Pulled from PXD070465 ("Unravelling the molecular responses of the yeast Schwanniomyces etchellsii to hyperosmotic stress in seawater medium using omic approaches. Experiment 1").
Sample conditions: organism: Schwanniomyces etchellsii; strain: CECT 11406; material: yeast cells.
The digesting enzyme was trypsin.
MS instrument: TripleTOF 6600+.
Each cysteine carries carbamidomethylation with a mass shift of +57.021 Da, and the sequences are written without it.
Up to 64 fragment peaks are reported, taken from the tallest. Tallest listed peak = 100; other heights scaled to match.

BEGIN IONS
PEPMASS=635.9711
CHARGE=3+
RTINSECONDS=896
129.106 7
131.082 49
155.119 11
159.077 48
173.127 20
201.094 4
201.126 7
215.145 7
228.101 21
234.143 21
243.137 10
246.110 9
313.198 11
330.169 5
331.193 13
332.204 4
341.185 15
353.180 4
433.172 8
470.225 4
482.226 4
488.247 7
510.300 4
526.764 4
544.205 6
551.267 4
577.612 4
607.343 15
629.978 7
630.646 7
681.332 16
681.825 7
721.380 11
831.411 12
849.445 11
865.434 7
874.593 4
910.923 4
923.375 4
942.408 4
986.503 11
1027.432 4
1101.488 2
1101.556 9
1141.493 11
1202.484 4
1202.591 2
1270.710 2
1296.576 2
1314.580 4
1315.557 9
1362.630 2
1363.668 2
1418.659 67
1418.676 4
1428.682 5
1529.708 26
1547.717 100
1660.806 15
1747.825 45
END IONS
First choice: SASIEGPYDHQNPYISK
Match confidence: firm
Modified residues: none | Molecular formula: C84H124N22O29 | Calculated mass: 1904.8905 Da | Explained intensity: 61% | Bond coverage: 12 of 16 | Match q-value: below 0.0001 | Measured neutral mass: 1904.891 Da | Stretches of unproven order: S1-A2, P7-Y8, Y14-I15, S16-K17
Annotation: 234.143 y2 | 510.300 y4 | 607.343 y5 | 721.380 y6 | 849.445 y7 | 986.503 y8 | 551.267 y9^2 | 681.332 y11^2 | 1418.676 y12 | 1547.717 y13 | 1660.806 y14 | 1747.825 y15 | 159.077 b2 | 246.110 b3 | 1529.708 y13-18 | 228.101 b3-18 | 341.185 b4-18 | 470.225 b5-18 | 131.082 a2 | 629.978 precursor-18^3 | 330.169 internal SIE | 433.172 internal GPYD | 488.247 internal NPYI